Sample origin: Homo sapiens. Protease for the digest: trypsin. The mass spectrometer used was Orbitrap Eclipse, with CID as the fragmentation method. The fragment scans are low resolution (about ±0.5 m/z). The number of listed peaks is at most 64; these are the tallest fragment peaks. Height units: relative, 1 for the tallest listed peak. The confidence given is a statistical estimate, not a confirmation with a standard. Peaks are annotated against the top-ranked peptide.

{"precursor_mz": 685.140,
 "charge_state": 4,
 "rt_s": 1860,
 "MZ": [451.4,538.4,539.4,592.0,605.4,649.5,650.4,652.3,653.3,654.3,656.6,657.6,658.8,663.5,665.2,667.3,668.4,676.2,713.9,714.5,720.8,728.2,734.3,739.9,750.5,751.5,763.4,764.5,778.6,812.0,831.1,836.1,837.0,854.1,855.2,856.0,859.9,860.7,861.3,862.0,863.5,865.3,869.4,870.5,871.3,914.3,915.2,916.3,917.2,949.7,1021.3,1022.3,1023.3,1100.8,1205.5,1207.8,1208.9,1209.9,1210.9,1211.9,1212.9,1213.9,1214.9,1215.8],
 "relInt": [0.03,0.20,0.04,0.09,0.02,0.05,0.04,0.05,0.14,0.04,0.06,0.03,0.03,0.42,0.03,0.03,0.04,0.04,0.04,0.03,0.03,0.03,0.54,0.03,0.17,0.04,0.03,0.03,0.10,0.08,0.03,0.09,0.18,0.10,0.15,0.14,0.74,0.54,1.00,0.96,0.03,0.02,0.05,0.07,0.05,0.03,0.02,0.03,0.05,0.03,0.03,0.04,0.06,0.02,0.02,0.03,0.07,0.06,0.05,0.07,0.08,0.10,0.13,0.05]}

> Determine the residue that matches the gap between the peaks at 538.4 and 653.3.
The gap comes to 114.9. The residue that fits is aspartate (D), residue mass 115.0.

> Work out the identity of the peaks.
734.3 -> b(11)³⁺, 663.5 -> b(9)³⁺, 538.4 -> y(2), 750.5 -> y(4), 653.3 -> y(3), 778.6 -> b(8)²⁺, 592.0 -> y(5)²⁺, 656.6 -> y(6)²⁺, 649.5 -> b(6)²⁺, 751.5 -> y(4) iso1, 654.3 -> y(3) iso1, 713.9 -> b(7)²⁺, 539.4 -> y(2) iso1, 764.5 -> b(4), 451.4 -> y(1), 865.3 -> b(5)

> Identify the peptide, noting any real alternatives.
[+304.2071]-SEENTK[+304.2071]EEK[+304.2071]PDSK[+304.2071]
Confidence in the match: 0.99
Runners-up: none

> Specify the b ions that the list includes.
b4, b5, b6, b7, b8, b9 and b11.

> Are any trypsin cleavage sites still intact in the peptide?
1; cleavage was missed after K6.

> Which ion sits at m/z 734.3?
At m/z 734.3: b(11)³⁺, corresponding to the first 11 residues (SEENTKEEKPD), charge 3+.

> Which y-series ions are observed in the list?
y1, y2, y3, y4, y5 and y6.